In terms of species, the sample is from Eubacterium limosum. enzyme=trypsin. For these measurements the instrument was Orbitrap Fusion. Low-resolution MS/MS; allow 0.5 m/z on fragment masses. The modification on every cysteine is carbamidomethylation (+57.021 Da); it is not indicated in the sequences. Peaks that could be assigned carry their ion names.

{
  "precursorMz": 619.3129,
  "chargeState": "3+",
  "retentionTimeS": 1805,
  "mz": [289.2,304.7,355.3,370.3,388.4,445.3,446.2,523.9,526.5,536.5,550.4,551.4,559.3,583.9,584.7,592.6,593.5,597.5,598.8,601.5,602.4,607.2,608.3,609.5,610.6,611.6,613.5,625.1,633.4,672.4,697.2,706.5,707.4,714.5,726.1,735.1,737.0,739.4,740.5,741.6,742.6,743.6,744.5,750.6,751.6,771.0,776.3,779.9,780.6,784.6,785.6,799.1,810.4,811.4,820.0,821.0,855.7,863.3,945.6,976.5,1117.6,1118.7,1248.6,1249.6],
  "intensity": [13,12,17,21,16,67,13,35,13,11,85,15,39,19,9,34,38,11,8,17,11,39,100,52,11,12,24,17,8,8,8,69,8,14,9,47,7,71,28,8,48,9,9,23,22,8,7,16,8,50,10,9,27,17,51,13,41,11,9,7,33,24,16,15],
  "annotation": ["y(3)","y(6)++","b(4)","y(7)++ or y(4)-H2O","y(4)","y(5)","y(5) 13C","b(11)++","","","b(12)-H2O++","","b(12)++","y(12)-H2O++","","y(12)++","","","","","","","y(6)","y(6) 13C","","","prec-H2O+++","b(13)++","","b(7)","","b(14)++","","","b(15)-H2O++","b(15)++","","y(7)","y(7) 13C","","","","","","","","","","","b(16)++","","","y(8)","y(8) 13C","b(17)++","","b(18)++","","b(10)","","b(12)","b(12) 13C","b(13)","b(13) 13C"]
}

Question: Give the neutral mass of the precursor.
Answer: Computed: 1854.917 Da. Method: (m/z − 1.00728) × 3.

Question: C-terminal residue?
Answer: Lysine (K).

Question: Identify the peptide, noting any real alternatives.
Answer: {"IGALGPYTGDTAMYGVAAK": 0.99}

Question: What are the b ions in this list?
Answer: b4, b7, b10, b11, b12, b13, b14, b15, b16, b17 and b18.

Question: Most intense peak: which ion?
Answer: The peak at m/z 608.3 is the ion y(6), which here means the last 6 residues (YGVAAK), charge 1+.

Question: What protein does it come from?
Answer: ABC transporter substrate-binding protein (B2M23_08740, A0AAC9W369), residues 38 to 56 (shared; other genes: 1).

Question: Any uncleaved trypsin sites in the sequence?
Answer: The peptide contains none.